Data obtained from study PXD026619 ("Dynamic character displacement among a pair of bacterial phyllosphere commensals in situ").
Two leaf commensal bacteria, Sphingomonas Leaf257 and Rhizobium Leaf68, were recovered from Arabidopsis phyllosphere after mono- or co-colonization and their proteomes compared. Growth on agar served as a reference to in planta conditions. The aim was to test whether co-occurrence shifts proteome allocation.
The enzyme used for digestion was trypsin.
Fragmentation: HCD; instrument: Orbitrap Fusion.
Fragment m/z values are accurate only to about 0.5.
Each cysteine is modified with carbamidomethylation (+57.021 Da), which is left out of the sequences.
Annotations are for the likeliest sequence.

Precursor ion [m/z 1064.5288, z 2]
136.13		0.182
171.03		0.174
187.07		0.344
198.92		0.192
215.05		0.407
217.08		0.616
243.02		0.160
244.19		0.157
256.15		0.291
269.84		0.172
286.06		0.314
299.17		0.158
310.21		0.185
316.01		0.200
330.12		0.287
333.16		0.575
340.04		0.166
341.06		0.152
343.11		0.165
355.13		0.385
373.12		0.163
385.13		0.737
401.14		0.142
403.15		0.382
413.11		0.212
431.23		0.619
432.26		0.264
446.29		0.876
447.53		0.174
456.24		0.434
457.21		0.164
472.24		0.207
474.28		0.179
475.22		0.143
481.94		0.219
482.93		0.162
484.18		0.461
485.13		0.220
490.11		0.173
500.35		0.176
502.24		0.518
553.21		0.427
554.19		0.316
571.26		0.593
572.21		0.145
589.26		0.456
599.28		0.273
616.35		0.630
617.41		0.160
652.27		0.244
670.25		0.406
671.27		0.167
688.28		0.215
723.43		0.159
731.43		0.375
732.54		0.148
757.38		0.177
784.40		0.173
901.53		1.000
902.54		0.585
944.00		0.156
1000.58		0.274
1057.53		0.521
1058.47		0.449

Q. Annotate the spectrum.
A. 333.16 is y3 | 446.29 is y4 | 616.35 is y6 | 731.43 is y7 | 901.53 is y9 | 1000.58 is y10 | 1057.53 is y11 | 217.08 is b2 | 431.23 is b4 | 502.24 is b5 | 589.26 is b6 | 688.28 is b7 | 413.11 is b4-H2O | 484.18 is b5-H2O | 571.26 is b6-H2O | 670.25 is b7-H2O | 474.28 is a5 | 136.13 is imm(Y) | 572.21 is b6-H2O isotope | 617.41 is y6 isotope | 671.27 is b7-H2O isotope | 732.54 is y7 isotope | 902.54 is y9 isotope

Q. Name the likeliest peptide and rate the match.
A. TDVDASVGYYGVGIDGLLGEK
Estimated confidence: firm, 99%

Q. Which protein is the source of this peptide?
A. Dienelactone hydrolase family protein (N4G62_10600, A0ABU5LRX3, Sphingomonas sanguinis), residues 136 to 156; it is shared, with other genes numbering 3.

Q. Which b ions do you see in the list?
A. b2, b4, b5, b6 and b7.

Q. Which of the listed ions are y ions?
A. y3, y4, y6, y7, y9, y10 and y11.

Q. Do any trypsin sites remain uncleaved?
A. Count: 0.